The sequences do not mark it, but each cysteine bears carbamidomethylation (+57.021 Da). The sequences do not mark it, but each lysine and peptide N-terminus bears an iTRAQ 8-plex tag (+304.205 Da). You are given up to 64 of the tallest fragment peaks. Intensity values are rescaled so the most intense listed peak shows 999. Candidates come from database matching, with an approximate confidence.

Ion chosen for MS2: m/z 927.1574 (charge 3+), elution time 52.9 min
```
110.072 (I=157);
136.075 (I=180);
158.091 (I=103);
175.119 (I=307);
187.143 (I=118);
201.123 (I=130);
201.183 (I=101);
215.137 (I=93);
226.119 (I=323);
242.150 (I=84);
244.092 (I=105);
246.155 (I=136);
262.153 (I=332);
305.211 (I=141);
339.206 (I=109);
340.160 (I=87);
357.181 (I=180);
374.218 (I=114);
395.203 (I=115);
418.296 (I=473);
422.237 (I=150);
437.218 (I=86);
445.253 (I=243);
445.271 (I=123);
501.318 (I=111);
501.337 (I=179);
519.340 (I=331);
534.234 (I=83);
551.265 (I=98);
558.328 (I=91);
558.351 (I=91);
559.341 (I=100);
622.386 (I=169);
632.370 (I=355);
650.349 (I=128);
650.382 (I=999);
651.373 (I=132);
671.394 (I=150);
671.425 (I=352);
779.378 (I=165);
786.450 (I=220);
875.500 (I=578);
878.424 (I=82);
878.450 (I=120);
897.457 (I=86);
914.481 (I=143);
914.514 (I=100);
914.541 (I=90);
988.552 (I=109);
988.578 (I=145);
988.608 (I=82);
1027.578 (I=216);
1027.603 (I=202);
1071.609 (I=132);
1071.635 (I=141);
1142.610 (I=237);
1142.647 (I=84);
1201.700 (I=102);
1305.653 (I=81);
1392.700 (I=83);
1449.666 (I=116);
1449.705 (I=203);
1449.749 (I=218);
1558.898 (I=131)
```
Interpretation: LTMPQLTLQGSYDLQDLLAQAR, probable, 90%
Modifications: only the fixed ones
Chemical formula: C115[13C]7H203N32[15N]O38S
Calculated mass: 2778.4893 Da
Intensity explained: 61%
Bonds covered: 17 of 21
Protein: Angiotensinogen (AGT, A0ABI7XUA2)
Residues: 371-392
Observed mass: 2778.450 Da
Residues the ladder does not order: P4-Q5, T7-Q9, S11-Y12
Peak identities:
650.382 b3
875.500 b5
418.296 b1
632.370 b3-H2O
671.425 y6
519.340 b2
226.119 internal-PQ
175.119 y1
445.253 y4
1142.610 y10
786.450 y7
1449.749 y13
1027.578 y9
136.075 Y immonium
501.337 b2-H2O
622.386 a3
988.578 b6
305.211 cleaved tag
246.155 y2
1071.609 b7-H2O
187.143 internal-LT-CO
374.218 y3
244.092 internal-QD
158.091 y1-NH3
914.514 y8
215.137 internal-LT
558.328 y5
242.150 internal-QL
1392.700 y12

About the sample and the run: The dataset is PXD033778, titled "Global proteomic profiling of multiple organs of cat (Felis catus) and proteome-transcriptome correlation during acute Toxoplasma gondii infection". Material from Felis catus was analysed. Sample conditions: time: 7 days post-infection. Cleavage enzyme: trypsin. Note that the instrument was TripleTOF 5600.